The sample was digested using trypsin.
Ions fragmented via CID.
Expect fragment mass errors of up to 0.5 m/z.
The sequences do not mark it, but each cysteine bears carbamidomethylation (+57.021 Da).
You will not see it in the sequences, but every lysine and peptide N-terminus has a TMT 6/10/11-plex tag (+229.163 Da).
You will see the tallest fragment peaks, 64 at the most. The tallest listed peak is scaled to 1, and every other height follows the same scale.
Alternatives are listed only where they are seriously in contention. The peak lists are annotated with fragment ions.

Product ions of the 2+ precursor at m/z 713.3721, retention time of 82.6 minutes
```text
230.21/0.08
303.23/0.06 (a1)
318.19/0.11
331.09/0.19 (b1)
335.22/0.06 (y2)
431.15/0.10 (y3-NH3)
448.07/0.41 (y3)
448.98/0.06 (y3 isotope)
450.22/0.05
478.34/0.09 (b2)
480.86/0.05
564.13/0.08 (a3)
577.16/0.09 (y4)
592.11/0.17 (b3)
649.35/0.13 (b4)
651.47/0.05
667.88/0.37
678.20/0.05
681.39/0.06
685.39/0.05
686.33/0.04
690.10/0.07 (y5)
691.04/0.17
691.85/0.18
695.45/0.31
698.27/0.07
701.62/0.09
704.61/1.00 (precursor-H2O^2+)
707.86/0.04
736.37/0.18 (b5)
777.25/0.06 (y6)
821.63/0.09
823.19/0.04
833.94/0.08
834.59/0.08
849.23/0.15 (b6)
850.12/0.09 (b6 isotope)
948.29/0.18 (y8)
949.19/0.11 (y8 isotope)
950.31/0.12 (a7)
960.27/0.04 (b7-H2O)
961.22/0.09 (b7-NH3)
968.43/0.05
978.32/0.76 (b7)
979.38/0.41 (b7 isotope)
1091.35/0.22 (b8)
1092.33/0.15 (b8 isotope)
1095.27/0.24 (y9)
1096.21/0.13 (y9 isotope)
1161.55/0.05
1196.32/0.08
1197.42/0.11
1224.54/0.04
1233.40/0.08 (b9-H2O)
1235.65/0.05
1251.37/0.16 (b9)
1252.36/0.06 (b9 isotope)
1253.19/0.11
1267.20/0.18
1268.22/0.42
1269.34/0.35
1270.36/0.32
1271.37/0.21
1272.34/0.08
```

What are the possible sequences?
1) TFNGSIELCR: near certain

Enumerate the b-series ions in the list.
b1, b2, b3, b4, b5, b6, b7, b8 and b9.

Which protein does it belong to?
Rho guanine nucleotide exchange factor 2 (ARHGEF2, Q92974, Homo sapiens), residues 707 to 716 (shared; other genes: 1).

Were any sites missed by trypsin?
Missed sites: 0.

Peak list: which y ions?
y2, y3, y4, y5, y6, y8 and y9.